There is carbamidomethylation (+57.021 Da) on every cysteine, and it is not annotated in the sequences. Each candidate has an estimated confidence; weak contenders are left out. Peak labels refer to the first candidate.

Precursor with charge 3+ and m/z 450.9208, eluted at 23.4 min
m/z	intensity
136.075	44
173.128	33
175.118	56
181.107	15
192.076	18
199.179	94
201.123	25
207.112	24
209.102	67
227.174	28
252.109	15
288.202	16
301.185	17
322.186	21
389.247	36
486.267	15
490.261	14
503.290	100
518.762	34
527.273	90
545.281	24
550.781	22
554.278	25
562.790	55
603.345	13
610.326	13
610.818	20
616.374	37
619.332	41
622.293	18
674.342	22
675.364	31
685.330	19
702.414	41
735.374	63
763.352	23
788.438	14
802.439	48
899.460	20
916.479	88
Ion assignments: 503.290 = y4, 199.179 = a2, 527.273 = y9²⁺, 916.479 = y8, 209.102 = internal-AH, 735.374 = b7, 175.118 = y1, 562.790 = y10²⁺, 802.439 = y7, 619.332 = y11²⁺, 616.374 = y5, 389.247 = y3, 518.762 = y9-NH3²⁺, 227.174 = b2, 554.278 = y10-NH3²⁺, 322.186 = internal-LAH, 899.460 = y8-NH3, 610.818 = y11-NH3²⁺, 288.202 = y2, 252.109 = internal-HN, 181.107 = internal-AH-CO, 486.267 = y4-NH3, 610.326 = y11-H2O²⁺
Top candidate: ILAHNGEINTLR (confident, 99%)
Mods: none
Elemental formula: C58H99N19O18
Explained intensity: 71%
Bonds covered: 10 of 11
Protein match: glutamate synthase (NADH) (CELE_W07E11.1, K8F7V7)
Observed mass: 1349.741 Da

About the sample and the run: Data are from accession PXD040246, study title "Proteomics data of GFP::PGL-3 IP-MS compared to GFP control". Sample organism: Caenorhabditis elegans. Sample conditions: material: embryos; treatment: heat stress (26 °C); extract: GFP-Trap immunoprecipitation. Digestion protease: trypsin. Instrument = Orbitrap Exploris 480; fragmentation = HCD.